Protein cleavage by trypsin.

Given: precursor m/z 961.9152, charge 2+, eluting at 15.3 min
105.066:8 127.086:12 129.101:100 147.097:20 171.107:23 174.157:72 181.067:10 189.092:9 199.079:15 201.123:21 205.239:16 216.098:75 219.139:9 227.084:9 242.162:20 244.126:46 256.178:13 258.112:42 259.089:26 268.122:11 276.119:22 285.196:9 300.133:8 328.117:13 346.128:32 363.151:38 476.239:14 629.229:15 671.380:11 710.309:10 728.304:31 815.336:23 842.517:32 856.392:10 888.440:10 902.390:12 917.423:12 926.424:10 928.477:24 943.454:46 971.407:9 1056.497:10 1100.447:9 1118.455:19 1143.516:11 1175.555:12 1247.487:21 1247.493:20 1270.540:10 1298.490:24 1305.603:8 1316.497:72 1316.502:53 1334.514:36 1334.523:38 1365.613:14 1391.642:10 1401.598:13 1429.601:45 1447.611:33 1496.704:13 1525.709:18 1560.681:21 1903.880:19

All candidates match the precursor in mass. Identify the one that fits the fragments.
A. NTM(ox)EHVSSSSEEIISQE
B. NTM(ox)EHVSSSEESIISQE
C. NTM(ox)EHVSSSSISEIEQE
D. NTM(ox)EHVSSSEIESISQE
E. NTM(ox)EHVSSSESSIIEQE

Option B, NTM(ox)EHVSSSEESIISQE. Matching b and y ions: 10 for A, 12 for B, 6 for C, 10 for D and 7 for E.

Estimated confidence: 90%
Runners-up: NTMEH(ox)VSSSEESIISQE	5%
Annotated peaks for the first candidate: 216.098 -> b2, 1316.502 -> b12-H2O, 1429.601 -> b13-H2O, 258.112 -> y2-H2O, 363.151 -> y3, 1334.514 -> b12, 1447.611 -> b13, 346.128 -> y3-NH3, 728.304 -> b6, 259.089 -> y2-NH3, 815.336 -> b7, 276.119 -> y2, 1560.681 -> b14, 1247.487 -> b11, 1118.455 -> b10, 629.229 -> b5, 476.239 -> y4, 917.423 -> y8-NH3, 1100.447 -> b10-H2O